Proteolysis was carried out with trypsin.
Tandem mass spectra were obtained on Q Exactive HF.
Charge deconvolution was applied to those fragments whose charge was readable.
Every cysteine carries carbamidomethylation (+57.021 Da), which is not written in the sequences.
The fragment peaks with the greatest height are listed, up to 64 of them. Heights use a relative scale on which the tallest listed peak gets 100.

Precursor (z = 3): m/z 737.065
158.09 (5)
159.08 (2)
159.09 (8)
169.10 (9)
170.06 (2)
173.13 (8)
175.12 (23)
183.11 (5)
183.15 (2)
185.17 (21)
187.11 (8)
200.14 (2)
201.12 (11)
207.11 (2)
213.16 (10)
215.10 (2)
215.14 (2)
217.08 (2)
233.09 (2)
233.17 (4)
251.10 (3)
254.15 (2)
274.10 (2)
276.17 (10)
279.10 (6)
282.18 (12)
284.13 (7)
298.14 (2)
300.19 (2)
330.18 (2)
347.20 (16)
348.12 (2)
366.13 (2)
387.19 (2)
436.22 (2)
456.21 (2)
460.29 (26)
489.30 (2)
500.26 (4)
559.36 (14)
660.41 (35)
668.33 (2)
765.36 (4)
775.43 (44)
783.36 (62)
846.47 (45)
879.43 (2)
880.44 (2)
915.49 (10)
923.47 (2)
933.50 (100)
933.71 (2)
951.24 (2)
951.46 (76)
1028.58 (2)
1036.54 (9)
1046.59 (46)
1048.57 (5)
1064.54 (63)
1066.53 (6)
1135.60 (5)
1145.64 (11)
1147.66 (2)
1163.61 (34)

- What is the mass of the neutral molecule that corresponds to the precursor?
  The expression (m/z − 1.00728) × 3 evaluates to 2208.173 Da.

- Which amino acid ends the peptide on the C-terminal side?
  Arginine (R)

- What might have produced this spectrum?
  DVERPADPALVISADTVIATR 99%

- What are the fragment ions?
  158.09 y1-17; 159.08 int. SA; 169.10 int. PA; 173.13 int. IS-28; 175.12 y1; 183.11 int. IS-18; 185.17 int. LV-28; 187.11 a2; 201.12 int. IS; 213.16 int. LV; 215.10 b2; 217.08 int. DT; 274.10 int. SAD; 276.17 y2; 282.18 int. PAL; 300.19 int. VIS; 330.18 y3-17; 347.20 y3; 387.19 int. ISAD; 460.29 y4; 559.36 y5; 660.41 y6; 668.33 b6; 765.36 b7-18; 775.43 y7; 783.36 b7; 846.47 y8; 915.49 y9-18; 923.47 a9; 933.50 y9; 951.46 b9; 1028.58 y10-18; 1036.54 a10; 1046.59 y10; 1064.54 b10; 1163.61 b11

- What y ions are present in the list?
  y1, y2, y3, y4, y5, y6, y7, y8, y9 and y10.